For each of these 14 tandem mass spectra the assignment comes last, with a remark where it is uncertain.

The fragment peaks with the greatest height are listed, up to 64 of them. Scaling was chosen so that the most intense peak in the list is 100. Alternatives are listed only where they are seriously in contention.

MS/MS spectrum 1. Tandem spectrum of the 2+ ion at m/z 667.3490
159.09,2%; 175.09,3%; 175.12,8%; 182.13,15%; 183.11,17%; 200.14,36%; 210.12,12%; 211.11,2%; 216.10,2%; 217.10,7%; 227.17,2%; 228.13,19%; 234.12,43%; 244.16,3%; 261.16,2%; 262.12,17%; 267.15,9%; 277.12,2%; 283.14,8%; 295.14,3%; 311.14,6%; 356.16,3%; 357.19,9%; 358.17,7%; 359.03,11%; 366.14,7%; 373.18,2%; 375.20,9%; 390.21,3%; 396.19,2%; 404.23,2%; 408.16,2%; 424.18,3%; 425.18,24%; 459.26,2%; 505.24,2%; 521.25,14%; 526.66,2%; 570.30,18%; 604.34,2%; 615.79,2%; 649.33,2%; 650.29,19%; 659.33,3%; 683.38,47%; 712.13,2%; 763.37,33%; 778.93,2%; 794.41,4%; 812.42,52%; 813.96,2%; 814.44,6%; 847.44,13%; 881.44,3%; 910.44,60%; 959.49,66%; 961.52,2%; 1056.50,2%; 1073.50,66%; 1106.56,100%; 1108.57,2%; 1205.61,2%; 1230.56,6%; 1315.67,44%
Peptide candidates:
1. QVFFELN(-nh3)GQLR, probability 0.55
2. QVFFELNGQ(-nh3)LR, probability 0.15
Neutral mass: 1332.683 Da
Annotation under the best match: 175.12 y1; 570.30 y5; 683.38 y6; 812.42 y7; 959.49 y8; 1106.56 y9; 228.13 b2; 375.20 b3; 794.41 y7-H2O; 210.12 b2-H2O; 211.11 b2-NH3; 357.19 b3-H2O; 358.17 b3-NH3; 505.24 b4-NH3; 200.14 a2; 267.15 FF-CO internal; 277.12 FE internal; 295.14 FF internal; 396.19 LN(-nh3)GQ internal; 424.18 FFE internal

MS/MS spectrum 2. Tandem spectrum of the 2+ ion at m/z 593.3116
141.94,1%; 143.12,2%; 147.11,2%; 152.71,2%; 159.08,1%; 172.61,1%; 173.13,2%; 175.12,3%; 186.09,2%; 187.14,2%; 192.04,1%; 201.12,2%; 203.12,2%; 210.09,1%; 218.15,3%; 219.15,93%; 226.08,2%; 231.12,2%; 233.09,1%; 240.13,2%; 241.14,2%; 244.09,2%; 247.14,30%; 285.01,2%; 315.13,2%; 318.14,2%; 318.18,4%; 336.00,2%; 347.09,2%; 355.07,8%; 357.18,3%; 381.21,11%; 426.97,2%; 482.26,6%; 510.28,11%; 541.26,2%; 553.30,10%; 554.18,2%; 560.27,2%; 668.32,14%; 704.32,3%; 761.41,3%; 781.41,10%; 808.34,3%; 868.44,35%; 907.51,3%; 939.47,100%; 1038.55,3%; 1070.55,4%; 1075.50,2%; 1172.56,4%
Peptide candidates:
1. FVASIDATYAK, probability 0.99
Mass error: +0.8 ppm
Bonds covered: 10 of 10
Neutral mass: 1184.609 Da
Termini: one end was not made by the enzyme
Annotation: 147.11 y1; 218.15 y2; 381.21 y3; 482.26 y4; 553.30 y5; 668.32 y6; 781.41 y7; 868.44 y8; 939.47 y9; 1038.55 y10; 247.14 b2; 318.18 b3; 201.12 y2-NH3; 219.15 a2; 159.08 AS internal

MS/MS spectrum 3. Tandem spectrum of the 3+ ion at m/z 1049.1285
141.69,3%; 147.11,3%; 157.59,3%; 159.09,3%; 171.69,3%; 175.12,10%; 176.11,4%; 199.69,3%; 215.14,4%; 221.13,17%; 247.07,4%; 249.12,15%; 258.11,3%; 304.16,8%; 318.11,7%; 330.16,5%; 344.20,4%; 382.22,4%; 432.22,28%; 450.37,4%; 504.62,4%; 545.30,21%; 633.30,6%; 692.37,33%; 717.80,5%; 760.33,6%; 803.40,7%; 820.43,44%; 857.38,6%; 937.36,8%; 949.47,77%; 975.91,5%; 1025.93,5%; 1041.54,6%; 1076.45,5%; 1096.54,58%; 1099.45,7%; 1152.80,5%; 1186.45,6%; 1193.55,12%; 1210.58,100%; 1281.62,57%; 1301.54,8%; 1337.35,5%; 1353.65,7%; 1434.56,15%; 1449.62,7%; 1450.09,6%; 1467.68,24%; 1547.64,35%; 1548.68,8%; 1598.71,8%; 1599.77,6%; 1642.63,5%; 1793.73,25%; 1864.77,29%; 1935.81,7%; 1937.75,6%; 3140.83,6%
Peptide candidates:
1. FTLDC(cys)THPVEDGIMDAANFEQFLQER, probability 0.85
Mass error: +0.3 ppm
Bonds covered: 16 of 25
Neutral mass: 3144.364 Da
Annotation: 175.12 y1; 304.16 y2; 432.22 y3; 545.30 y4; 692.37 y5; 820.43 y6; 949.47 y7; 1096.54 y8; 1210.58 y9; 1281.62 y10; 1467.68 y12; 1598.71 y13; 249.12 b2; 937.36 b7; 1434.56 b12; 717.80 b12^2+; 1547.64 b13; 1793.73 b15; 1864.77 b16; 1935.81 b17; 803.40 y6-NH3; 1193.55 y9-NH3; 344.20 b3-H2O; 221.13 a2; 215.14 TL internal; 247.07 MD internal; 258.11 EQ internal; 318.11 MDA internal; 330.16 TLD internal

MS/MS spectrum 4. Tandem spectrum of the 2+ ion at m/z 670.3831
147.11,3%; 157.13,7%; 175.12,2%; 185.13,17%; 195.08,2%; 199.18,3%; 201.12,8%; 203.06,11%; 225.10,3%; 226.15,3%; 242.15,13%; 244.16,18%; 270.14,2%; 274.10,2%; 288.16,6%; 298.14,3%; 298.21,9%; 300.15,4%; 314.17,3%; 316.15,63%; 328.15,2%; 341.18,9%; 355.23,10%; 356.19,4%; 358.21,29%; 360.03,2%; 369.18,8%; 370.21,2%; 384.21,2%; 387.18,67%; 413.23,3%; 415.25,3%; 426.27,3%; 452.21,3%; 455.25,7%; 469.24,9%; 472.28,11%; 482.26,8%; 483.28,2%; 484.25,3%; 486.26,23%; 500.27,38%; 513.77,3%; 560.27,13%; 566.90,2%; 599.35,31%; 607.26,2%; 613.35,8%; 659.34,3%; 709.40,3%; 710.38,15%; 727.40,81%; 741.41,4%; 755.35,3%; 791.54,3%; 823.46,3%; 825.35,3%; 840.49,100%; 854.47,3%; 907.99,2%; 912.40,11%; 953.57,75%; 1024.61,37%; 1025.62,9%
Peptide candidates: unknown
Neutral mass: 1338.752 Da

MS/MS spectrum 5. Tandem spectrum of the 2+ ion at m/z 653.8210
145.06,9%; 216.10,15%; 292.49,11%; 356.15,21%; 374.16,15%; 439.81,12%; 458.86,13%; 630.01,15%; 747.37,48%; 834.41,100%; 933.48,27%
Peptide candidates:
1. SGASAVSGGSGVSQR, probability 0.90
Mass error: +0.1 ppm
Bonds covered: 5 of 14
Neutral mass: 1305.627 Da
Annotation: 747.37 y8; 834.41 y9; 933.48 y10; 145.06 b2; 216.10 b3; 374.16 b5; 356.15 b5-H2O

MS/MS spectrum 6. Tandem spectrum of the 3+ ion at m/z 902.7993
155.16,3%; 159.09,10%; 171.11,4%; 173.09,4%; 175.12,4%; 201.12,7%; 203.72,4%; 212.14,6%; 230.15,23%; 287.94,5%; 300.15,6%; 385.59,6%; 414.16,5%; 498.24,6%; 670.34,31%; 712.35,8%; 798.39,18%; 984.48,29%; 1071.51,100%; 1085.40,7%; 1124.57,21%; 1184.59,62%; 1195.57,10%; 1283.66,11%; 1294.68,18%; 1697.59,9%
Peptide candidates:
1. TKPPIGTWDQVAEVLSWQFSSTTK, probability 0.90
Mass error: +2.2 ppm
Bonds covered: 9 of 23
Neutral mass: 2705.376 Da
Termini: one end was not made by the enzyme
Annotation: 670.34 y6; 798.39 y7; 984.48 y8; 1071.51 y9; 1184.59 y10; 1283.66 y11; 230.15 b2; 1124.57 b10; 1294.68 b12; 712.35 b13^2+; 212.14 b2-H2O; 171.11 IG internal; 201.12 LS internal; 300.15 VAE internal; 159.09 imm W

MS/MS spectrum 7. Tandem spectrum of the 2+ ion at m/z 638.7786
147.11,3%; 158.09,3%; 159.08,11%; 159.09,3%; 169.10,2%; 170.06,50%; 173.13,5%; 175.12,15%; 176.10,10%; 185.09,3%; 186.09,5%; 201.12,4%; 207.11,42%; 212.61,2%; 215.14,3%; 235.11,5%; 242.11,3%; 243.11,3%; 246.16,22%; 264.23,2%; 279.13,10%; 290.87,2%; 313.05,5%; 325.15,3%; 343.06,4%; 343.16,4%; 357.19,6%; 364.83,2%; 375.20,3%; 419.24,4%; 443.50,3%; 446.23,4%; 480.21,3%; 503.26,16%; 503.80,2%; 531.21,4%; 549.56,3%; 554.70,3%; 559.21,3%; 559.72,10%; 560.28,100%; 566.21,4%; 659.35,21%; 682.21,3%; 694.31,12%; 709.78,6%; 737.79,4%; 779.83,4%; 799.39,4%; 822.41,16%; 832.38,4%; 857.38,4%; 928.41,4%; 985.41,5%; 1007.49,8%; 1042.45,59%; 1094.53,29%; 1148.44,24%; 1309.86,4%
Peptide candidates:
1. AYGGAYDVMS(fo)SK, probability 0.45
2. AYGGAYDVMSS(fo)K, probability 0.40
Neutral mass: 1275.543 Da
Annotation under the best match: 147.11 y1; 480.21 y4; 694.31 y6; 857.38 y7; 928.41 y8; 985.41 y9; 1042.45 y10; 235.11 b2; 207.11 a2; 186.09 GGA internal

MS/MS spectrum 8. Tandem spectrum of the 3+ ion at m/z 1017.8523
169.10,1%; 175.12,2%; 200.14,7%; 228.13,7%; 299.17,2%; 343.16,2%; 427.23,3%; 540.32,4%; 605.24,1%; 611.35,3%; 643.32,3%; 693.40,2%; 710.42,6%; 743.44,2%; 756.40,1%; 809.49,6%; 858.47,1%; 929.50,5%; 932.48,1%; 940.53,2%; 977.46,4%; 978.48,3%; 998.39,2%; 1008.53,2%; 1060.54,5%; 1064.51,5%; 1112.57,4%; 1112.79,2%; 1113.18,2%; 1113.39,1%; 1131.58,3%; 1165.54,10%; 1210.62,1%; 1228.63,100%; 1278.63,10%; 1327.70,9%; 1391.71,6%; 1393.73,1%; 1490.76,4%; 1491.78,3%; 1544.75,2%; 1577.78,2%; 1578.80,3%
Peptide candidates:
1. NIAQIAVVM(ox)GSCTAGGAYVPAMADENIIVR picked at isotope +1, probability 0.90
Bonds covered: 16 of 29
Neutral mass: 3050.535 Da (M+1 peak)
Annotation: 175.12 y1; 743.44 y6; 858.47 y7; 929.50 y8; 1060.54 y9; 1131.58 y10; 1228.63 y11; 1327.70 y12; 1490.76 y13; 228.13 b2; 299.17 b3; 427.23 b4; 540.32 b5; 611.35 b6; 710.42 b7; 809.49 b8; 1210.62 y11-H2O; 693.40 b7-NH3; 200.14 a2; 169.10 PA internal

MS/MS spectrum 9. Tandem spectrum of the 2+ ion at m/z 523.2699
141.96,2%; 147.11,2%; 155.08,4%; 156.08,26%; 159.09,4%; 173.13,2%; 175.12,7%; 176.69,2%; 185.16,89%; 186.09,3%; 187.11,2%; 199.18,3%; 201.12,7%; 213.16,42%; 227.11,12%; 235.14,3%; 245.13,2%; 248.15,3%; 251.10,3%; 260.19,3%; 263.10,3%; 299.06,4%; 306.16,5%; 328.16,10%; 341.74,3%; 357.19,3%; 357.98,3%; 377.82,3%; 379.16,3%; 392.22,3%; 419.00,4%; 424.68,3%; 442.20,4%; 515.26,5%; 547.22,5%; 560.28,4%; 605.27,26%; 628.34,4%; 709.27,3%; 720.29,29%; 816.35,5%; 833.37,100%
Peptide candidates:
1. VILDYNTAH, probability 0.99
Mass error: +1.2 ppm
Bonds covered: 7 of 8
Neutral mass: 1044.525 Da
Termini: one end was not made by the enzyme
Annotation: 156.08 y1; 227.11 y2; 328.16 y3; 442.20 y4; 605.27 y5; 720.29 y6; 833.37 y7; 213.16 b2; 816.35 y7-NH3; 185.16 a2; 379.16 YNT internal

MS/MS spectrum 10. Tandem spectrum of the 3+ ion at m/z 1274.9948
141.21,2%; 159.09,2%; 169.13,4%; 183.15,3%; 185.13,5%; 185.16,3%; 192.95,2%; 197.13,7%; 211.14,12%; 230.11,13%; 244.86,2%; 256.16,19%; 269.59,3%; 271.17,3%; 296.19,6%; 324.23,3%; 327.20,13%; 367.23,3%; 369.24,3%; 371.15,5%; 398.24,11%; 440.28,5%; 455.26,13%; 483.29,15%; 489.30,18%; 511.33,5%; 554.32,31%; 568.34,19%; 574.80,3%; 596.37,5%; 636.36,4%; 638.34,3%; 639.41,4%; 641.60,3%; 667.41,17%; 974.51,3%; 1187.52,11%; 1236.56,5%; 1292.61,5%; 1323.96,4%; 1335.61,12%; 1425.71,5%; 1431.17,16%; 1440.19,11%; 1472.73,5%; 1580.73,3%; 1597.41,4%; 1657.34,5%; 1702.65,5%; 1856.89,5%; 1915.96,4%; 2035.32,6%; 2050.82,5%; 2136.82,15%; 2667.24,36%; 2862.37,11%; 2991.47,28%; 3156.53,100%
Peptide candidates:
1. AIAIAAGVPVVPGTDAPITSLHEAHEFSNTYGFPIIF, probability 0.90
Mass error: -1.1 ppm
Bonds covered: 10 of 36
Neutral mass: 3821.963 Da
Termini: one end was not made by the enzyme
Annotation: 489.30 y4; 636.36 y5; 1431.17 y26^2+; 3156.53 y29; 185.13 b2; 256.16 b3; 369.24 b4; 440.28 b5; 511.33 b6; 568.34 b7; 667.41 b8; 639.41 a8; 296.19 VPV internal; 324.23 PII internal; 327.20 AIAA internal; 371.15 PGTD internal

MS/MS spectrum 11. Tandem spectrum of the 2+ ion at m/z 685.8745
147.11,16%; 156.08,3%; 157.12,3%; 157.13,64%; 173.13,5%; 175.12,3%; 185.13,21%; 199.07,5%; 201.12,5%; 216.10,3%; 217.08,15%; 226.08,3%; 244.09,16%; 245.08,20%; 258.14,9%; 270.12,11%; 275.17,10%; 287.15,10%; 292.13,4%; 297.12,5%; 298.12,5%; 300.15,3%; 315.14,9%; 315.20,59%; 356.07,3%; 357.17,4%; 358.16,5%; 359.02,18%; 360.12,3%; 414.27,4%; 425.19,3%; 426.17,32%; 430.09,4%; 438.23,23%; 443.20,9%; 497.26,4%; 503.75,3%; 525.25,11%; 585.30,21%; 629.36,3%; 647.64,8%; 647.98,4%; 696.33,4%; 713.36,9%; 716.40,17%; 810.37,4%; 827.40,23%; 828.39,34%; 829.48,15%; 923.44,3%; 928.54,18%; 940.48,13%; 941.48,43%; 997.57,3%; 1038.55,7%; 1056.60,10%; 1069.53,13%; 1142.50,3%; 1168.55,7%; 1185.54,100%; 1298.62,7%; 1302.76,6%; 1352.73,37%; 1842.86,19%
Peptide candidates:
1. QWQVLSNTVPAK, probability 0.99
Mass error: -0.7 ppm
Bonds covered: 8 of 11
Neutral mass: 1369.734 Da
Termini: one end was not made by the enzyme
Annotation: 147.11 y1; 315.20 y3; 414.27 y4; 629.36 y6; 716.40 y7; 829.48 y8; 928.54 y9; 1056.60 y10; 315.14 b2; 443.20 b3; 201.12 y2-NH3; 298.12 b2-NH3; 425.19 b3-H2O; 426.17 b3-NH3; 525.25 b4-NH3; 1038.55 b9-H2O; 287.15 a2

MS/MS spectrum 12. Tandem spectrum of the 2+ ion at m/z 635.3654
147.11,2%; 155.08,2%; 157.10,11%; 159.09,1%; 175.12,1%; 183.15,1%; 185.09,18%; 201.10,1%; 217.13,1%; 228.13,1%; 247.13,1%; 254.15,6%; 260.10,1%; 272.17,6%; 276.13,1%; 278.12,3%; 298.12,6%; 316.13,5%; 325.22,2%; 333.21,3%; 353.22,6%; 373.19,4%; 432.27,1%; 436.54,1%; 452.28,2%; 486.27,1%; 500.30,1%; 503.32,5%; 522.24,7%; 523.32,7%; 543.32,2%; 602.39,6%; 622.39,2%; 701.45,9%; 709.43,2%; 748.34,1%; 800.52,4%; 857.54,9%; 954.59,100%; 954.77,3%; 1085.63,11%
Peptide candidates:
1. SPMPGVVVAVSVK, probability 0.99
Mass error: +0.0 ppm
Bonds covered: 10 of 12
Neutral mass: 1268.716 Da
Annotation: 147.11 y1; 333.21 y3; 432.27 y4; 503.32 y5; 602.39 y6; 701.45 y7; 800.52 y8; 857.54 y9; 954.59 y10; 1085.63 y11; 543.32 y11^2+; 185.09 b2; 316.13 b3; 298.12 b3-H2O; 157.10 a2; 155.08 PG internal; 254.15 PGV internal; 353.22 PGVV internal; 452.28 PGVVV internal; 523.32 PGVVVA internal

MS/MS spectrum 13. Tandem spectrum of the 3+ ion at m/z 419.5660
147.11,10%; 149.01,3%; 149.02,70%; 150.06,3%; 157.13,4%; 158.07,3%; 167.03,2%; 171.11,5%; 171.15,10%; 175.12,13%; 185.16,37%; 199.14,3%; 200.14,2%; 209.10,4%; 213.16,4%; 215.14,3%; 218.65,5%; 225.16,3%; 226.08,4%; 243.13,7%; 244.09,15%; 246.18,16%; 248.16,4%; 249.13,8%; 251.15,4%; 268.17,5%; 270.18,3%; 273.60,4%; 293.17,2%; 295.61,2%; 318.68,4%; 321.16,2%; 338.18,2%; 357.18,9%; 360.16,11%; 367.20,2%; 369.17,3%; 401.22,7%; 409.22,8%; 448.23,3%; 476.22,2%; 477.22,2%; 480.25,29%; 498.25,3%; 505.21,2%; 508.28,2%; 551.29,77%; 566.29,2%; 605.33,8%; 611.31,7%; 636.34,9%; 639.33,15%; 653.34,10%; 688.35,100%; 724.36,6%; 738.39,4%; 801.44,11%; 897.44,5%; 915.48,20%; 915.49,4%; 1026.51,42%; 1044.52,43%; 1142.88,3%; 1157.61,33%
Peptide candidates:
1. VIENLHAAAYR, probability 0.90
Mass error: +7.0 ppm
Bonds covered: 10 of 10
Neutral mass: 1255.676 Da
Termini: one end was not made by the enzyme
Annotation: 175.12 y1; 338.18 y2; 409.22 y3; 480.25 y4; 551.29 y5; 688.35 y6; 801.44 y7; 401.22 y7^2+; 915.48 y8; 1044.52 y9; 1157.61 y10; 213.16 b2; 321.16 y2-NH3; 1026.51 y9-H2O; 185.16 a2; 209.10 HA internal; 215.14 IE-CO internal; 226.08 EN-H2O internal; 243.13 IE internal; 244.09 EN internal; 251.15 LH internal; 357.18 IEN internal

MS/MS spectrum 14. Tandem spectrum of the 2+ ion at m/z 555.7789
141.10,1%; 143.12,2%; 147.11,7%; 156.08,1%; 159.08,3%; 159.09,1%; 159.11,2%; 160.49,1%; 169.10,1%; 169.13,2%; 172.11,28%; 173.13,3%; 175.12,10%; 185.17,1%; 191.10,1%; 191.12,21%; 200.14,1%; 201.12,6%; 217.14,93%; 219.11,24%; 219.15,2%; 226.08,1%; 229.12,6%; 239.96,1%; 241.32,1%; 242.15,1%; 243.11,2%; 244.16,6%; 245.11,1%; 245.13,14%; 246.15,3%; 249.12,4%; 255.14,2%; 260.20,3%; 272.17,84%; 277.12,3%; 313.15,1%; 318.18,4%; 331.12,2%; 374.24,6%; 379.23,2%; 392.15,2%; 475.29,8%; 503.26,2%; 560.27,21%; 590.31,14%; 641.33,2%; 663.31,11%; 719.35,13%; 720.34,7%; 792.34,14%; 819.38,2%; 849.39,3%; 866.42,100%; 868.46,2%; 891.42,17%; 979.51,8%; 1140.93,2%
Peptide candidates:
1. MIFEDTNLK, probability 0.99
Mass error: +0.5 ppm
Bonds covered: 8 of 8
Neutral mass: 1109.543 Da
Termini: one end was not made by the enzyme
Annotation: 147.11 y1; 260.20 y2; 374.24 y3; 475.29 y4; 590.31 y5; 719.35 y6; 866.42 y7; 979.51 y8; 245.13 b2; 849.39 y7-NH3; 217.14 a2; 249.12 FE-CO internal; 277.12 FE internal; 331.12 DTN internal; 392.15 FED internal

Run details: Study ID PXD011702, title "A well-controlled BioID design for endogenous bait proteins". The origin of the sample is Homo sapiens. Digest: trypsin. MS/MS acquired on Q Exactive. Where isotope peaks gave a fragment's charge, it was converted to its singly charged m/z.